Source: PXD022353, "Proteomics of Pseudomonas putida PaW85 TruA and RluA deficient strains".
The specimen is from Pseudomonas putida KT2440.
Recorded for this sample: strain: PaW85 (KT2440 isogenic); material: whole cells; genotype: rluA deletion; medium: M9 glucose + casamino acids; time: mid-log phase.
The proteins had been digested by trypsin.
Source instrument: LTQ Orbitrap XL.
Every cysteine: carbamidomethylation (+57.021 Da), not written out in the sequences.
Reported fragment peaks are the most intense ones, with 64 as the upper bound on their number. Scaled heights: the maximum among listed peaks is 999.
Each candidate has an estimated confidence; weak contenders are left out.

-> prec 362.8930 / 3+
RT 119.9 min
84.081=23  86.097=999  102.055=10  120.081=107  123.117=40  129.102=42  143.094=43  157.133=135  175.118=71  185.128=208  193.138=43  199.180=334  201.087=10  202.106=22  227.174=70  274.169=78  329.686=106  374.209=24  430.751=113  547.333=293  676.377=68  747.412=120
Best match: LILAEPFKR
Match confidence: firm
Error: -2.3 ppm
Intensity explained: 94%
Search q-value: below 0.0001
From protein: Lipopolysaccharide core heptose(I) kinase (waaP, Q88QZ0)
Species: Pseudomonas putida
Order taken from the database: P6-K8
Peak identities:
84.081=23(immonium K-NH3)  86.097=999(immonium L/I)  102.055=10(immonium E)  120.081=107(immonium F)  123.117=40(?)  129.102=42(?)  143.094=43(?)  157.133=135(internal-LA-CO)  175.118=71(y1)  185.128=208(internal-LA)  193.138=43(?)  199.180=334(a2)  201.087=10(internal-AE)  202.106=22(?)  227.174=70(b2)  274.169=78(y4++)  329.686=106(y5-H2O++)  374.209=24(y6++)  430.751=113(y7++)  547.333=293(y4)  676.377=68(y5)  747.412=120(y6)